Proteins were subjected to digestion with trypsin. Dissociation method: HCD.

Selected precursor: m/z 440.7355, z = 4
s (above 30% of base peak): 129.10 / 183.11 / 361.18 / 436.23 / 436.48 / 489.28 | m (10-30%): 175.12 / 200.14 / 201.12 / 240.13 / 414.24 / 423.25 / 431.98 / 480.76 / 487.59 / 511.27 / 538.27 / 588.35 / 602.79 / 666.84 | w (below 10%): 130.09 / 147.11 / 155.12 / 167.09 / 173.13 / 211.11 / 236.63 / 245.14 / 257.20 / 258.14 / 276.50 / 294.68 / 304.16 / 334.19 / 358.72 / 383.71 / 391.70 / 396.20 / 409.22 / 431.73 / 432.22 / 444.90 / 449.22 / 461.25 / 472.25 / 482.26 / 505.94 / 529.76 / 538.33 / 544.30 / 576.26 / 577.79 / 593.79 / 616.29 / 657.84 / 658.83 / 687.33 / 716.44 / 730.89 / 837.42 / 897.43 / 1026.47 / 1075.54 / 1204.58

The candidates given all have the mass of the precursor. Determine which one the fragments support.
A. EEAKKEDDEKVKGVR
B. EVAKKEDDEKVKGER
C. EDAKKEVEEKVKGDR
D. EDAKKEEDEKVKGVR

EVAKKEDDEKVKGER, choice B. b and y ions that find a matching peak: 2 for A, 21 for B, 5 for C and 2 for D.

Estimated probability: 0.99
Explained peaks:
175.12,y1
200.14,AK internal
201.12,a2
211.11,b2-H2O
236.63,y4-NH3^2
240.13,KE-H2O internal
245.14,y4^2
257.20,KK internal
258.14,KE internal
294.68,y5^2
304.16,y2
334.19,b6-H2O^2
358.72,y6^2
361.18,y3
383.71,y13^4
391.70,b7-H2O^2
414.24,y7-H2O^2
423.25,y7^2
436.23,precursor-H2O^4
436.48,precursor-NH3^4
444.90,y11^3
449.22,b8-H2O^2
472.25,y4-NH3
480.76,y8^2
487.59,y12^3
489.28,y4
511.27,y13^3
529.76,y9-NH3^2
538.27,y9^2
538.33,b5-H2O
544.30,y14^3
577.79,b10-H2O^2
588.35,y5
593.79,y10-H2O^2
602.79,y10^2
657.84,y11-H2O^2
666.84,y11^2
716.44,y6
730.89,y12^2
897.43,b8-H2O
1026.47,b9-H2O
1075.54,y9
1204.58,y10